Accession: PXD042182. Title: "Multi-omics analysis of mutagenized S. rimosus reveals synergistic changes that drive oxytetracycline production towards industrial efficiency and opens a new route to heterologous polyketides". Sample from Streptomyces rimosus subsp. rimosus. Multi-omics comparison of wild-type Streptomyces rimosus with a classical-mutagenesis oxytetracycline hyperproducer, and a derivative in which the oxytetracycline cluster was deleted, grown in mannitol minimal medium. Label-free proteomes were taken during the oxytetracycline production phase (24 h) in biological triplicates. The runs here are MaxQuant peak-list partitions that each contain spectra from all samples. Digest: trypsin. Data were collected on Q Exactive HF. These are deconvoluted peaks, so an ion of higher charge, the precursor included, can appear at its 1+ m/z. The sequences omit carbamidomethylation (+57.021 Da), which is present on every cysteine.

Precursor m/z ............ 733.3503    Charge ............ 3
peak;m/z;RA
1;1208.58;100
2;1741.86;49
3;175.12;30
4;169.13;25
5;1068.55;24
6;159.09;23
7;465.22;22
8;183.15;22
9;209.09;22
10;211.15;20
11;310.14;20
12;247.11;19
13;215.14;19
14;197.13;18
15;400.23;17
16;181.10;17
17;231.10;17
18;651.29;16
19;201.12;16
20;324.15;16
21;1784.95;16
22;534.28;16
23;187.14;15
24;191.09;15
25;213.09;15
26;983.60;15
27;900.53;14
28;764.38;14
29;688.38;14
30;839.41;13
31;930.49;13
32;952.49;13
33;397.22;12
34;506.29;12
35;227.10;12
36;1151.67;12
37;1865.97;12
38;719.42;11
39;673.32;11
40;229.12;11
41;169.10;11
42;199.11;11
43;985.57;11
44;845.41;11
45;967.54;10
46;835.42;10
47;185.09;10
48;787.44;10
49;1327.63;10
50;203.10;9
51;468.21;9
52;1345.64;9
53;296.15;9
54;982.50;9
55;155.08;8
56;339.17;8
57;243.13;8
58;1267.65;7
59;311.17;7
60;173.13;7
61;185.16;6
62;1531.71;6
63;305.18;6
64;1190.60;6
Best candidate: EPTEPLWHPEFALWCGTK (confidence 99%)
Chemical formula: C103H144N24O28S
Intensity explained: 38%
Marked peaks: 305.18 = y3, 465.22 = y4, 651.29 = y5, 764.38 = y6, 835.42 = y7, 982.50 = y8, 1208.58 = y10, 1345.64 = y11, 673.32 = y11^2, 1531.71 = y12, 1741.86 = y14, 227.10 = b2, 1327.63 = y11-H2O, 209.09 = b2-H2O, 310.14 = b3-H2O, 199.11 = a2, 397.22 = PLW internal, 534.28 = PLWH internal, 159.09 = immonium W